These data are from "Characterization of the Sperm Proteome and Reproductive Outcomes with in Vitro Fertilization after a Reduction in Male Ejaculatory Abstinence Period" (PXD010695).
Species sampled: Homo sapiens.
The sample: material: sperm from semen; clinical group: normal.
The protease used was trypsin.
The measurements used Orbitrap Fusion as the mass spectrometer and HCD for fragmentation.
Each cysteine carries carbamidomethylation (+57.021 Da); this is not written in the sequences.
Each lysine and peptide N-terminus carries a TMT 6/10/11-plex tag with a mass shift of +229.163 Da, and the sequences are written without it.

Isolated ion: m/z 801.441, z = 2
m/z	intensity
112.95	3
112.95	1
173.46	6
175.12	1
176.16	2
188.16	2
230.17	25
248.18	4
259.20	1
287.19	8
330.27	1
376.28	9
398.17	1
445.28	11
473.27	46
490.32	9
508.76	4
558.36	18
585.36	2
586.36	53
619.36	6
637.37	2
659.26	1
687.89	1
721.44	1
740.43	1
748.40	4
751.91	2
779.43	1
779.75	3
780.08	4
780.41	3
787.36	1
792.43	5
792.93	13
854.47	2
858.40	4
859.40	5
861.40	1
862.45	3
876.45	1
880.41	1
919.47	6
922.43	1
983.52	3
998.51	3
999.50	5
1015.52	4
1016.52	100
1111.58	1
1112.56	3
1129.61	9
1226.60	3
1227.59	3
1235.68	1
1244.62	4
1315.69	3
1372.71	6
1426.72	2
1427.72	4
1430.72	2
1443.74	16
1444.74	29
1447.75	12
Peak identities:
  376.28 y1 +K
  490.32 y2 +N
  619.36 y3 +E
  748.40 y4 +E
  862.45 y5 +N
  919.47 y6 +G
  1016.52 y7 +P
  508.76 y7++
  1129.61 y8 +I
  1315.69 y9 +W
  287.19 b1 +G
  473.27 b2 +W
  586.36 b3 +I
  740.43 b5 +PG
  854.47 b6 +N
  983.52 b7 +E
  1112.56 b8 +E
  1226.60 b9 +N
  998.51 y7-H2O
  999.50 y7-NH3
  259.20 a1
  445.28 a2
  558.36 a3
  792.43 parent-H2O++
  792.93 parent-NH3++
  398.17 internal PGNE
  230.17 intact tag
Leading candidate: GWIPGNEENK - 0.99
Modifications: only the fixed ones | Chemical formula: C66[13C]8H114N16[15N]2O21 | Theoretical neutral mass: 1600.8615 Da | Matched intensity: 72% | Backbone bonds with an ion: 9 of 9 | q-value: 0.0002 | Protein: Myoferlin (MYOF, Q9NZM1) | Location: 1819-1828 | Taxon: Homo sapiens